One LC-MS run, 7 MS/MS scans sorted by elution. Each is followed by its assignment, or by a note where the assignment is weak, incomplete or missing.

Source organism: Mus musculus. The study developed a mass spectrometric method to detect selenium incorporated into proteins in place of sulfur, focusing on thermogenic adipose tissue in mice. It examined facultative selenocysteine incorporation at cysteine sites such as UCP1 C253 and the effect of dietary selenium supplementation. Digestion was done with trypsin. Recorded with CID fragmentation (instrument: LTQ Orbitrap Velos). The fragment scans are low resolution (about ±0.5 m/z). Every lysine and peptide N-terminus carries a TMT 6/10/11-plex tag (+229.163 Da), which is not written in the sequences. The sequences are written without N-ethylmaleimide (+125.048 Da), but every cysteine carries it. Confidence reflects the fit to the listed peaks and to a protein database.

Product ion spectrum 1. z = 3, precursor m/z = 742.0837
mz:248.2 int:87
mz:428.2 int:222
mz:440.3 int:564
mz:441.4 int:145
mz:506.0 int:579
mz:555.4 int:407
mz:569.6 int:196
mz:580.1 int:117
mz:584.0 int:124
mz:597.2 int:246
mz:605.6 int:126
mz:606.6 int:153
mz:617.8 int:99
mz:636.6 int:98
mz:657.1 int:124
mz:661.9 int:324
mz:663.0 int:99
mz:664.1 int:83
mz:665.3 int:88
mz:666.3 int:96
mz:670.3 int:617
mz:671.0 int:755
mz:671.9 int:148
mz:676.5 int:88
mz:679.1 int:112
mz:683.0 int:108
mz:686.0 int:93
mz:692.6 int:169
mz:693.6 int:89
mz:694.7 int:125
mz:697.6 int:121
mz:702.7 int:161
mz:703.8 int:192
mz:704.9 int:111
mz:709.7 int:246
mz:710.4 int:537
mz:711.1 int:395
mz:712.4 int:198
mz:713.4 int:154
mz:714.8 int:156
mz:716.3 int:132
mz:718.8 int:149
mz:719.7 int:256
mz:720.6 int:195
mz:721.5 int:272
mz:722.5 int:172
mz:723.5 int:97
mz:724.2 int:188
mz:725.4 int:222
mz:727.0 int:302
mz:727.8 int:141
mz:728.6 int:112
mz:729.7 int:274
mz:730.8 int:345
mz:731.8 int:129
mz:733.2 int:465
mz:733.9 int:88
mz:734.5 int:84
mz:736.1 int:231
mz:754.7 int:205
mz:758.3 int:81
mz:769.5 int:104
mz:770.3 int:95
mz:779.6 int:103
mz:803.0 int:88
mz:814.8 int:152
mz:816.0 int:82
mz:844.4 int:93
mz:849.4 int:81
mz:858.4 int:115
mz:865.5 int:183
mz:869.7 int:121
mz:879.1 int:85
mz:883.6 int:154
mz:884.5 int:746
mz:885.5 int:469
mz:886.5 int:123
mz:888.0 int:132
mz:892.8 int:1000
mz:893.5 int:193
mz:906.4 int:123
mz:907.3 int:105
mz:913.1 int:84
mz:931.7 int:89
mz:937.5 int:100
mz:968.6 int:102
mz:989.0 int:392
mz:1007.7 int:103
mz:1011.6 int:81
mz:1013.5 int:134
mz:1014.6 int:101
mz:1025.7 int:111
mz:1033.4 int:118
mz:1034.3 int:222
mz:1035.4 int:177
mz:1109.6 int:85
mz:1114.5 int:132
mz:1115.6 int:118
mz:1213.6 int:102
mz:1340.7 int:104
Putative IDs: {"RVFHLQVTEPAFEPPAR with an M+1 precursor": "99%"}
Annotation: 440.3 y4, 716.3 y6, 884.5 y8, 1013.5 y9, 1114.5 y10, 1213.6 y11, 769.5 b4, 506.0 b6^2, 1109.6 b7, 555.4 b7^2, 670.3 b9^2, 754.7 b11^2, 892.8 b13^2, 865.5 b5-NH3, 718.8 b10^2 or y13-H2O^2, 736.1 p-H2O^3, 441.4 y4 iso1, 885.5 y8 iso1, 1014.6 y9 iso1, 1115.6 y10 iso1

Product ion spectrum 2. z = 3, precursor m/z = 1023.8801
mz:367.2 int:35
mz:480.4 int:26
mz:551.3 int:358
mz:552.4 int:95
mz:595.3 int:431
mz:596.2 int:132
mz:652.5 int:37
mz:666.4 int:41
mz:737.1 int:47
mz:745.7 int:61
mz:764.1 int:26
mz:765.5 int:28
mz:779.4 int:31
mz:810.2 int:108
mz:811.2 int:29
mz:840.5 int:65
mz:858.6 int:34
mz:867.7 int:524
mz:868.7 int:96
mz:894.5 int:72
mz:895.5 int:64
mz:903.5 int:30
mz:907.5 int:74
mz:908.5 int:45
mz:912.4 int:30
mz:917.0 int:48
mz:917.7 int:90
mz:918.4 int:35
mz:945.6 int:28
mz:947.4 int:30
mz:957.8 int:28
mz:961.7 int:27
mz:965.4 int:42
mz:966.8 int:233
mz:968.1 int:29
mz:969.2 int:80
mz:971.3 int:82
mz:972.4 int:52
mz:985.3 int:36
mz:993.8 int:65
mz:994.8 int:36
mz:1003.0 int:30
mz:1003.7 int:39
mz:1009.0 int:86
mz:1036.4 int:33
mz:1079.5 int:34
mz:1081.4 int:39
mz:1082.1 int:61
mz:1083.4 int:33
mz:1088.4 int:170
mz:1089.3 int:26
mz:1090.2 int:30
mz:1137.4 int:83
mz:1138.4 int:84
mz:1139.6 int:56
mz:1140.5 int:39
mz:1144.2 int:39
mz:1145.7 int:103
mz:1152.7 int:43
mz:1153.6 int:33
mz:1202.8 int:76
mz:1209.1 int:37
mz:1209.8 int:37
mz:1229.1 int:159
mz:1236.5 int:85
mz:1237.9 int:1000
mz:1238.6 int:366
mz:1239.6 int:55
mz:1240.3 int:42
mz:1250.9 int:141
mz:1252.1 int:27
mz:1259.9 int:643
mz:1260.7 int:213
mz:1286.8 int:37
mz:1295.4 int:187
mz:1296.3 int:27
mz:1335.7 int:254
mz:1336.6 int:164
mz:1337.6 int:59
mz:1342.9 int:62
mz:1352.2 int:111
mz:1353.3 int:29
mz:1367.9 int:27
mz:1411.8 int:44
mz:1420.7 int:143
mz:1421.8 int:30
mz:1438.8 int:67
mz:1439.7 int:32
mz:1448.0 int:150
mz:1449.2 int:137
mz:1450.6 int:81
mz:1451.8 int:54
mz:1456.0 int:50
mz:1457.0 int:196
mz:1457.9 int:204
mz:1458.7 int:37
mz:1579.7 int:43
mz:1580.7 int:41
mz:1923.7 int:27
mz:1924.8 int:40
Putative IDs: {"HLDGIEHTKEDVVTEQIDFSAAR with an M+1 precursor": "99%"}
Annotation: 551.3 y5, 666.4 y6, 779.4 y7, 907.5 y8, 1036.4 y9, 1137.4 y10, 1236.5 y11, 1335.7 y12, 1450.6 y13, 1579.7 y14, 969.2 y15^2, 1088.4 y17^2, 1152.7 y18^2, 1209.1 y19^2, 1237.9 y20^2, 1295.4 y21^2, 1352.2 y22^2, 367.2 b1, 480.4 b2, 595.3 b3, 652.5 b4, 765.5 b5, 894.5 b6, 810.2 b10^2, 867.7 b11^2, 917.0 b12^2, 966.8 b13^2, 1145.7 b16^2, 1259.9 b18^2, 1448.0 b22^2, 1229.1 y20-NH3^2 or y20-H2O^2, 552.4 y5 iso1, 596.2 b3 iso1, 908.5 y8 iso1, 1336.6 y12 iso1, 1580.7 y14 iso1

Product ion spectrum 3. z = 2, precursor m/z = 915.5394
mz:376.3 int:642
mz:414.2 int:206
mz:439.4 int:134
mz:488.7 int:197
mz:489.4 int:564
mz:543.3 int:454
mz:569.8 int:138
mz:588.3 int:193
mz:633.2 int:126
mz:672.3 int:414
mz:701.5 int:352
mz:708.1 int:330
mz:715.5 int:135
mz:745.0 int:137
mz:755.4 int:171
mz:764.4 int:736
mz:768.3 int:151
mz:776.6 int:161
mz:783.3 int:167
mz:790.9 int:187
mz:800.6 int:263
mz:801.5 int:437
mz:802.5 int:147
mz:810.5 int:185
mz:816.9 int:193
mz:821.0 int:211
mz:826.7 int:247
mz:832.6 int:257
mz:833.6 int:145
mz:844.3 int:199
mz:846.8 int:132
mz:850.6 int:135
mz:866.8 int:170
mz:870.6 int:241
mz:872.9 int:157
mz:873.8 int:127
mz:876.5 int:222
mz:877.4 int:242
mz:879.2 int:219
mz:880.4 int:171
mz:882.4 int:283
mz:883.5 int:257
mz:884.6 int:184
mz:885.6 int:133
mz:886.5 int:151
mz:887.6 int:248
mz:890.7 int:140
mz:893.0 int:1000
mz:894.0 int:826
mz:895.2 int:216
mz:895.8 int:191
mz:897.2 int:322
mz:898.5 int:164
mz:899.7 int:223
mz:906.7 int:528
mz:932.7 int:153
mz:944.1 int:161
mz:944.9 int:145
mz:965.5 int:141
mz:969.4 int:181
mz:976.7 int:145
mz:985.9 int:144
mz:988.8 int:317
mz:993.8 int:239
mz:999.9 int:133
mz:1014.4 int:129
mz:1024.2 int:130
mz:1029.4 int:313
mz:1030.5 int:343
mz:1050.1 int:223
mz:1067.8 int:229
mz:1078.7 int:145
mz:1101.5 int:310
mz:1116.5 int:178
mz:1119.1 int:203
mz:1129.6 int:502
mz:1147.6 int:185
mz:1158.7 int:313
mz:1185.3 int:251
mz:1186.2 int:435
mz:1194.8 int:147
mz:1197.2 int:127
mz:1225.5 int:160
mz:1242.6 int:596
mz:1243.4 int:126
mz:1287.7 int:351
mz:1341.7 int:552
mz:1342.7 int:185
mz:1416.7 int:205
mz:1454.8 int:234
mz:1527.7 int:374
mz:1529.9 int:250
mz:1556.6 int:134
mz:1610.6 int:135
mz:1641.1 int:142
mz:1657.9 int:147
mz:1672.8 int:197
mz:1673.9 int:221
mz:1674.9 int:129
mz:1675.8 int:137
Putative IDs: {"ALEEEDNVLVLK": "99%"}
Annotation: 376.3 y1, 489.4 y2, 588.3 y3, 701.5 y4, 800.6 y5, 1029.4 y7, 1158.7 y8, 1287.7 y9, 1416.7 y10, 1529.9 y11, 414.2 b2, 543.3 b3, 672.3 b4, 801.5 b5, 1030.5 b7, 1129.6 b8, 1242.6 b9, 1341.7 b10, 1454.8 b11, 783.3 b5-H2O, 898.5 b6-H2O, 906.7 p-H2O^2, 802.5 b5 iso1, 1243.4 b9 iso1, 1342.7 b10 iso1

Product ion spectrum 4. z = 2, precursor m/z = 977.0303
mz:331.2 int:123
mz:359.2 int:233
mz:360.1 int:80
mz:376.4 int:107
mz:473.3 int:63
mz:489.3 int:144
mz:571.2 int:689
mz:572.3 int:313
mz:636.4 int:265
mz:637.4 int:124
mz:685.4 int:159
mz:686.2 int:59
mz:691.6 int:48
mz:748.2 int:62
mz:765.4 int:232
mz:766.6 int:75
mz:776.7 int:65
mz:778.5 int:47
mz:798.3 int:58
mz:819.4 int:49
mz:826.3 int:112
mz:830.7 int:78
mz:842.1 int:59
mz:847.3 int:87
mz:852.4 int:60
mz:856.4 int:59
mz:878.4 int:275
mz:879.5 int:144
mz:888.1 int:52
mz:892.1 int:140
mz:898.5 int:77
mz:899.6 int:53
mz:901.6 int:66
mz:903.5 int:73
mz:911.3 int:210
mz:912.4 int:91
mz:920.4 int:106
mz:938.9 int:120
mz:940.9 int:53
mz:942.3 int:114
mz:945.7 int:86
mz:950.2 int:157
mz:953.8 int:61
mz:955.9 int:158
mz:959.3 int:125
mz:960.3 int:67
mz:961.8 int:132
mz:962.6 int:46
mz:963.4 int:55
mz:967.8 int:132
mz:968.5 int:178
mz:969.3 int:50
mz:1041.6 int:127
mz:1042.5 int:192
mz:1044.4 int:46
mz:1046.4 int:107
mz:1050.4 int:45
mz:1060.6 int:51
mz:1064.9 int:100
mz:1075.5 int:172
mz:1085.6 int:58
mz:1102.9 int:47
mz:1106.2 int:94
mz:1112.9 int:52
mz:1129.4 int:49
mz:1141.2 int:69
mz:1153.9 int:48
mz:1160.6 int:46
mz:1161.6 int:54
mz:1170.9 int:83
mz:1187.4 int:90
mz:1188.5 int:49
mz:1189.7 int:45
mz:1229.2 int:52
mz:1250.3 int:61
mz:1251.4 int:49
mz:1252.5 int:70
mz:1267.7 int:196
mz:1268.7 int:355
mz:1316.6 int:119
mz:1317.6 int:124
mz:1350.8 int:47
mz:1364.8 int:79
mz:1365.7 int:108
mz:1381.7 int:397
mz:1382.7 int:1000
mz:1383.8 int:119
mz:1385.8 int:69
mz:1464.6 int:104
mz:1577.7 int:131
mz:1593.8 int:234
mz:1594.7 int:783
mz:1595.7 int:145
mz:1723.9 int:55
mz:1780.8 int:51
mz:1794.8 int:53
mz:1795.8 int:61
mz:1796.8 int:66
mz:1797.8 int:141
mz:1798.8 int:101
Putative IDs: {"EPDN[Deamidated]PEYLEFLK": "65%", "EPDNPEYLEFLK with an M+1 precursor": "20%"}
Either deamidation, or the instrument picked a heavier isotope.
Annotation (first sequence): 376.4 y1, 489.3 y2, 636.4 y3, 765.4 y4, 878.4 y5, 1041.6 y6, 1267.7 y8, 1382.7 y9, 1594.7 y11, 359.2 b1, 571.2 b3, 686.2 b4, 912.4 b6, 1075.5 b7, 1188.5 b8, 1317.6 b9, 1464.6 b10, 1577.7 b11, 1364.8 y9-H2O, 1365.7 y9-NH3, 331.2 a1, 1160.6 a8, 967.8 p-H2O^2, 360.1 b1 iso1, 572.3 b3 iso1, 637.4 y3 iso1, 766.6 y4 iso1, 879.5 y5 iso1, 1189.7 b8 iso1, 1383.8 y9 iso1, 1595.7 y11 iso1

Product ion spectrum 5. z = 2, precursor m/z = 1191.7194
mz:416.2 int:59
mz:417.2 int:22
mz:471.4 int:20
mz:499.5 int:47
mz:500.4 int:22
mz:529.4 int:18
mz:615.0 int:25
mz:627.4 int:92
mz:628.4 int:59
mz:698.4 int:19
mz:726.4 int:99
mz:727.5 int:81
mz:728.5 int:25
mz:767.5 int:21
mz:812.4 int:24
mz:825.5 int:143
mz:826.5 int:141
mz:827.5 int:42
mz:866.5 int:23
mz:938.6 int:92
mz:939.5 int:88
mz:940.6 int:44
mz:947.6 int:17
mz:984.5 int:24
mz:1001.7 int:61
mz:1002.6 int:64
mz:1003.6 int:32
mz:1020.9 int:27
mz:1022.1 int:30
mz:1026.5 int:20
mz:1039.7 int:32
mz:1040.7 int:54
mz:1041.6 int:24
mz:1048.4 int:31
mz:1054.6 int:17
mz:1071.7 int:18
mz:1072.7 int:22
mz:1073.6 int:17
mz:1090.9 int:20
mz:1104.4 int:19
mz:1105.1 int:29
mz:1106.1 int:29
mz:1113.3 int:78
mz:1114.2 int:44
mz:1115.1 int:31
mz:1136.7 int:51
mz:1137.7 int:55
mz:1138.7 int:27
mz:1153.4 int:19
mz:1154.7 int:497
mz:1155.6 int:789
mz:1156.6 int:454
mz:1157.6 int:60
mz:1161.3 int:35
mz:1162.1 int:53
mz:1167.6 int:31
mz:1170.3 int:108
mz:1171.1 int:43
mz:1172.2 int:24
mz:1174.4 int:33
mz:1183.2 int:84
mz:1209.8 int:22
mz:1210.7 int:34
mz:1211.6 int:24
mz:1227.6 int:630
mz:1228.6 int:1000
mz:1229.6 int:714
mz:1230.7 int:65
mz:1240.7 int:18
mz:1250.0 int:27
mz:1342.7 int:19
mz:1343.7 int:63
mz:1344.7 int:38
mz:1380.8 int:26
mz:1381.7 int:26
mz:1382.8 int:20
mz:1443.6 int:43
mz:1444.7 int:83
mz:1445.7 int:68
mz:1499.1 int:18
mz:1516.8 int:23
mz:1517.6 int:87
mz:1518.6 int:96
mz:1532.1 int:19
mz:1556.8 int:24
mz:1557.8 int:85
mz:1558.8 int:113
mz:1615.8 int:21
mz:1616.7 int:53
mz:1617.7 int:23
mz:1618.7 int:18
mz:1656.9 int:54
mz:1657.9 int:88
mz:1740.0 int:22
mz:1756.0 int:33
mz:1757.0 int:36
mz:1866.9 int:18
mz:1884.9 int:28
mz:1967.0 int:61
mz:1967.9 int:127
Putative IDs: {"LGVQVVITDPEKLDQ[Deamidated]IR": "45%", "LGVQVVITDPEKLDQIR with an M+1 precursor": "45%"}
Either deamidation, or the instrument picked a heavier isotope.
Annotation (first sequence): 417.2 y3, 1002.6 y6, 1228.6 y8, 1343.7 y9, 1444.7 y10, 1557.8 y11, 1656.9 y12, 1756.0 y13, 627.4 b4, 726.4 b5, 825.5 b6, 938.6 b7, 1039.7 b8, 1154.7 b9, 1380.8 b11, 984.5 y6-H2O, 1210.7 y8-H2O, 1136.7 b9-H2O, 1137.7 b9-NH3, 471.4 a3, 698.4 a5, 1003.6 y6 iso1, 1138.7 b9-NH3 iso1, 1229.6 y8 iso1, 1344.7 y9 iso1, 1381.7 b11 iso1, 1445.7 y10 iso1, 1757.0 y13 iso1

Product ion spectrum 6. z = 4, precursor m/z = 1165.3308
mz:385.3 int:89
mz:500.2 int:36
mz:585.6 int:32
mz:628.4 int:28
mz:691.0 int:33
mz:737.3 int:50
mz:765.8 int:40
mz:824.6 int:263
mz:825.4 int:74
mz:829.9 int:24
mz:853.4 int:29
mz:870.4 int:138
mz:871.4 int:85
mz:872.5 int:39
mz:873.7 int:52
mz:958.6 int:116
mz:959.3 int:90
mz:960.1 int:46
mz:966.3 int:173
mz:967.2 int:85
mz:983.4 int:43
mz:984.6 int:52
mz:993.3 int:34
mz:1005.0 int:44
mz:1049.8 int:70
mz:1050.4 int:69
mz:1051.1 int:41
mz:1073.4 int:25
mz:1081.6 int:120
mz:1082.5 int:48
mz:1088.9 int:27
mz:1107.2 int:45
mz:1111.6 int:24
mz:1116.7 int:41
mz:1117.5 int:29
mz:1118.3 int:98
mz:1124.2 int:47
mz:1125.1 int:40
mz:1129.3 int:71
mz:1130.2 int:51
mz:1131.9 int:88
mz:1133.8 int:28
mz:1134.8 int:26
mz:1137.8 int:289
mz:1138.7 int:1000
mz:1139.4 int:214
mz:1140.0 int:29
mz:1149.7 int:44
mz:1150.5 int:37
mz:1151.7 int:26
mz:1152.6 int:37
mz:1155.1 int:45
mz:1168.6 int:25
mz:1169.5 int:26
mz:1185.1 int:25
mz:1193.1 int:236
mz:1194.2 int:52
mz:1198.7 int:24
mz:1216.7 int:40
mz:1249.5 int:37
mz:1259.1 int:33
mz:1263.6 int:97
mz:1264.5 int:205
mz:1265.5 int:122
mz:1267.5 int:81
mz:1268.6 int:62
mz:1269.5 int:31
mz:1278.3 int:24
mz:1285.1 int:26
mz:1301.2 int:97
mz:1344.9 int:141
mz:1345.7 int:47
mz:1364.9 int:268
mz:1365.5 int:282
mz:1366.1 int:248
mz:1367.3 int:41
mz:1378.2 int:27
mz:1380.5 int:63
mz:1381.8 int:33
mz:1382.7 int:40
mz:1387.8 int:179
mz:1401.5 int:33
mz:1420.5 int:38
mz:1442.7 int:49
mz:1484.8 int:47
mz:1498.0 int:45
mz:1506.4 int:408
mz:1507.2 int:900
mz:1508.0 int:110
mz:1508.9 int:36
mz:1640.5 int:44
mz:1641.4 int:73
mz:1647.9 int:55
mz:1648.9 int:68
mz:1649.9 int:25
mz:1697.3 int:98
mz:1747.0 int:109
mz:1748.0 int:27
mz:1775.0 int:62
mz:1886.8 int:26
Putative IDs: {"VNEDTMEPLRDSEGLCIPCQP[Oxidation]GEPGLLVGQINQQDPLR with an M+2 precursor": "45%", "VNEDTM[Oxidation]EPLRDSEGLCIPCQPGEPGLLVGQINQQDPLR with an M+2 precursor": "20%", "VNEDTMEPLRDSEGLCIP[Oxidation]CQPGEPGLLVGQINQQDPLR with an M+2 precursor": "15%"}
Positional isomers that this scan does not fully resolve.
Annotation (first sequence): 385.3 y3, 500.2 y4, 628.4 y5, 870.4 y7, 983.4 y8, 1111.6 y9, 1168.6 y10, 1267.5 y11, 1647.9 y15, 824.6 y15^2, 958.6 b15^2, 853.4 y7-NH3, 871.4 y7 iso1, 1268.6 y11 iso1, 1648.9 y15 iso1

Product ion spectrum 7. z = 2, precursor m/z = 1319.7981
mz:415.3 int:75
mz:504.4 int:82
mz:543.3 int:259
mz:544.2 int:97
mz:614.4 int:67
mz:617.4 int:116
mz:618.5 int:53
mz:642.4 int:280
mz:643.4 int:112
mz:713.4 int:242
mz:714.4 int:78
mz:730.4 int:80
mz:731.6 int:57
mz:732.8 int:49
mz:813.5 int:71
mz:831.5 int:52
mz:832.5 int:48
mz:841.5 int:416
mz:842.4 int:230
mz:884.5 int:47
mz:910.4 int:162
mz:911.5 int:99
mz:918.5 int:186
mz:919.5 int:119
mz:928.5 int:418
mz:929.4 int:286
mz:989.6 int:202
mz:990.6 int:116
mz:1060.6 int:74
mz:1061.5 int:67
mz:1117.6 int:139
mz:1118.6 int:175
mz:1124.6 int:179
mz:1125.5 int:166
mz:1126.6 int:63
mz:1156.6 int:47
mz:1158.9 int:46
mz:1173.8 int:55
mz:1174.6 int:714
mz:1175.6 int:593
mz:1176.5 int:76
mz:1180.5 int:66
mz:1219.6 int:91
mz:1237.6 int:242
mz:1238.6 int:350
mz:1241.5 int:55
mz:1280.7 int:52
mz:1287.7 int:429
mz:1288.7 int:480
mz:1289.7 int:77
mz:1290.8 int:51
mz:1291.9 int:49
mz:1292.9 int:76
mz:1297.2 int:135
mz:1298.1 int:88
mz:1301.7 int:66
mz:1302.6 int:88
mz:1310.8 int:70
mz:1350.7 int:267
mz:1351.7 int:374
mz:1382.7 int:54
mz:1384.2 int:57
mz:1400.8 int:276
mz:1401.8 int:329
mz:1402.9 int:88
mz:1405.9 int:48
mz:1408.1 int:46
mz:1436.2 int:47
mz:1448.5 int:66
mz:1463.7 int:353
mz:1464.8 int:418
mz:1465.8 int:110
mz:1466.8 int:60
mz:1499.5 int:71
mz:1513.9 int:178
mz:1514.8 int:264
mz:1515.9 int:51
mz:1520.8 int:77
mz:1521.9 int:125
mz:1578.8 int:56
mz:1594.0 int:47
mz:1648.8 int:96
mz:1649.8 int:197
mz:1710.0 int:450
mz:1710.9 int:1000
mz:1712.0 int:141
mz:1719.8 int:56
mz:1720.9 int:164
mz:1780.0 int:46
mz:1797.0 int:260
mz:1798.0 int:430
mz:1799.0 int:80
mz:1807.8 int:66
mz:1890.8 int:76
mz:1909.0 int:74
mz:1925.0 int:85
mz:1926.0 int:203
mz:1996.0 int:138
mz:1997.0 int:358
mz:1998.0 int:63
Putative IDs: {"NAQVAQSPVLLLGGAASTLLQK with an M+1 precursor": "98%"}
Annotation: 504.4 y2, 617.4 y3, 730.4 y4, 831.5 y5, 918.5 y6, 989.6 y7, 1060.6 y8, 1117.6 y9, 1174.6 y10, 1287.7 y11, 1400.8 y12, 1513.9 y13, 1710.0 y15, 1797.0 y16, 1925.0 y17, 1996.0 y18, 415.3 b2, 543.3 b3, 642.4 b4, 713.4 b5, 841.5 b6, 928.5 b7, 1124.6 b9, 1237.6 b10, 1350.7 b11, 1463.7 b12, 1520.8 b13, 1648.8 b15, 1719.8 b16, 1156.6 y10-H2O, 1382.7 y12-H2O, 1780.0 y16-NH3, 910.4 b7-H2O, 1219.6 b10-H2O, 614.4 a4, 544.2 b3 iso1, 618.5 y3 iso1, 643.4 b4 iso1, 714.4 b5 iso1, 842.4 b6 iso1, 919.5 y6 iso1, 929.4 b7 iso1, 990.6 y7 iso1, 1175.6 y10 iso1